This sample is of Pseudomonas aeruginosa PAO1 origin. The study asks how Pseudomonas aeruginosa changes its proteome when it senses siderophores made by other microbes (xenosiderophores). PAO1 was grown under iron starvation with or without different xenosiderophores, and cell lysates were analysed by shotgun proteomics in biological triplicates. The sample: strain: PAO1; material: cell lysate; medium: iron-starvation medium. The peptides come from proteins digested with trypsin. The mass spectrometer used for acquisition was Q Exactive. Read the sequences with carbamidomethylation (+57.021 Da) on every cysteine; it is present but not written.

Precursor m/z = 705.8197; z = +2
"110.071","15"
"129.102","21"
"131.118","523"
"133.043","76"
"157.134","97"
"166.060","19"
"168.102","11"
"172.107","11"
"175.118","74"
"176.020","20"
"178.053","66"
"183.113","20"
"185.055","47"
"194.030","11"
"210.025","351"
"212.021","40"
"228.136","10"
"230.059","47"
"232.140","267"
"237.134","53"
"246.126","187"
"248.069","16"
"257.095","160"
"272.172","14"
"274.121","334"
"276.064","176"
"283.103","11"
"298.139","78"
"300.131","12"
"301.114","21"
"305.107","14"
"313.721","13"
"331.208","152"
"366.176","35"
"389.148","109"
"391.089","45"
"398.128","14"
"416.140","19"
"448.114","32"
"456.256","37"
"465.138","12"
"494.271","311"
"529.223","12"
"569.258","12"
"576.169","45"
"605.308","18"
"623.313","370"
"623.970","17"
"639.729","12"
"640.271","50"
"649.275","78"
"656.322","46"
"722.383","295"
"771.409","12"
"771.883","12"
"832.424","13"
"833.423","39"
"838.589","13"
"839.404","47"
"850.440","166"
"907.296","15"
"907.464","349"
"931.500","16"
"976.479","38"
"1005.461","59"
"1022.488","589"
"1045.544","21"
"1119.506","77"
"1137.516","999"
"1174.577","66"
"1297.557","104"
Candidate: LCDN[Deamidated]GQVEYVGR (very high)
Calculated monoisotopic mass: 1409.6245 Da
Precursor mass error: +0.2 ppm
Protein match: PvdL (pvdL, Q9I157)
Taxon: Pseudomonas aeruginosa
Precursor neutral mass: 1409.625 Da
Fragment ions: 175.118 is y1, 232.140 is y2, 331.208 is y3, 494.271 is y4, 623.313 is y5, 722.383 is y6, 850.440 is y7, 907.464 is y8, 1022.488 is y9, 1137.516 is y10, 569.258 is y10^2, 649.275 is y11^2, 274.121 is b2, 389.148 is b3, 605.308 is y5-H2O, 832.424 is y7-H2O, 1005.461 is y9-NH3, 1119.506 is y10-H2O, 640.271 is y11-H2O^2, 246.126 is a2, 228.136 is int(QV), 248.069 is int(CD-CO), 276.064 is int(CD), 301.114 is int(N[Deamidated]GQ), 391.089 is int(CDN[Deamidated]), 416.140 is int(DN[Deamidated]GQ), 448.114 is int(CDN[Deamidated]G), 133.043 is imm C(cam)